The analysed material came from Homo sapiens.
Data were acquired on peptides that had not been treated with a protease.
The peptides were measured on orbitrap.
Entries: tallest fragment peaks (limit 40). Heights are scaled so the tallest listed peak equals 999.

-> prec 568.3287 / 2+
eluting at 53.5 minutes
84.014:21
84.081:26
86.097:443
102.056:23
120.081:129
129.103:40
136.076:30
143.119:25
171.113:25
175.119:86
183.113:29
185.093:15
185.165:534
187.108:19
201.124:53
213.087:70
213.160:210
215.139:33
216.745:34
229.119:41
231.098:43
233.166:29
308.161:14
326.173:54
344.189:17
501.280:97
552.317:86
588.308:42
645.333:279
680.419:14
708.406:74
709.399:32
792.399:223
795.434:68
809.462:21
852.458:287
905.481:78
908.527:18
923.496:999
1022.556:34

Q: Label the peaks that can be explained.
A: 175.119 = y1, 552.317 = y4, 708.406 = y6, 795.434 = y7, 852.458 = y8, 923.496 = y9, 1022.556 = y10, 213.160 = b2, 905.481 = y9-H2O, 185.165 = a2, 143.119 = int VA-CO, 171.113 = int VA, 215.139 = int IT, 86.097 = Imm-L/I, 136.076 = Imm-Y

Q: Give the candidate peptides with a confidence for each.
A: LVAGSGVYITR, 99%

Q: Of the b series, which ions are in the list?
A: b2.

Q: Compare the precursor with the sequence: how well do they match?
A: Since the calculated m/z is 568.3271, the error works out to +2.8 ppm.

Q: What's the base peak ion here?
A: Ion y9 is the peak at m/z 923.496: the last 9 residues (AGSGVYITR), charge 1+.